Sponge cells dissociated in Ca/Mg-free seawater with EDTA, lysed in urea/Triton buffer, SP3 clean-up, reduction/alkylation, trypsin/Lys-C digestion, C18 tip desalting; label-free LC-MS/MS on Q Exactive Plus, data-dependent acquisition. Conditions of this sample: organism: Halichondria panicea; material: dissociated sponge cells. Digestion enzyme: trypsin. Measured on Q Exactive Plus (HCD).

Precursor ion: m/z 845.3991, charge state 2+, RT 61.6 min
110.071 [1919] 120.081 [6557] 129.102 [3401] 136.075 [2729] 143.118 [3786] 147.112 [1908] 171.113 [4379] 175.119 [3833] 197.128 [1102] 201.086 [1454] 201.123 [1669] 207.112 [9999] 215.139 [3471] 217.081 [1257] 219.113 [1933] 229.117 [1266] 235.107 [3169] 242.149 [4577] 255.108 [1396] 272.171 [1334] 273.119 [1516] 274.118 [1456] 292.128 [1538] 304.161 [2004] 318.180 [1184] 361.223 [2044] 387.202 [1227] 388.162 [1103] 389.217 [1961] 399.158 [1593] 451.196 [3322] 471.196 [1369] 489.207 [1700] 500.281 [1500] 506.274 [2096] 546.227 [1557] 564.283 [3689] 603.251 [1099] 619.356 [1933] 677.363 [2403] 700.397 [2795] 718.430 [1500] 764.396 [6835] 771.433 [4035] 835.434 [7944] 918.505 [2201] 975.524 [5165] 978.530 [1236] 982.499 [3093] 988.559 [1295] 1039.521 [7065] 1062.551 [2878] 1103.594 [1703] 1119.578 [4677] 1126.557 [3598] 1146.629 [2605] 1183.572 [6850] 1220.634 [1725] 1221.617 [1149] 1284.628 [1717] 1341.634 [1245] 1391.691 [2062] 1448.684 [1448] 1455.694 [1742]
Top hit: SFGGGTGSGFSSLLMER
Probability: 0.99
Elemental formula: C72H112N20O25S; Calculated mass: 1688.7828 Da; Error: +0.5 ppm; Intensity explained: 39%; Bond coverage: 11 of 16; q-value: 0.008; Order not shown by the fragments: S1-F2, S11-M15
Peak annotations: 120.081 is immonium F, 175.119 is y1, 207.112 is a2, 235.107 is b2, 273.119 is internal GGGT, 274.118 is b3-H2O, 292.128 is b3, 304.161 is y2, 388.162 is b5-H2O, 489.207 is b6-H2O, 546.227 is b7-H2O, 835.434 is y7, 982.499 is y8, 1039.521 is y9, 1126.557 is y10, 1183.572 is y11, 1284.628 is y12, 1341.634 is y13, 1455.694 is y15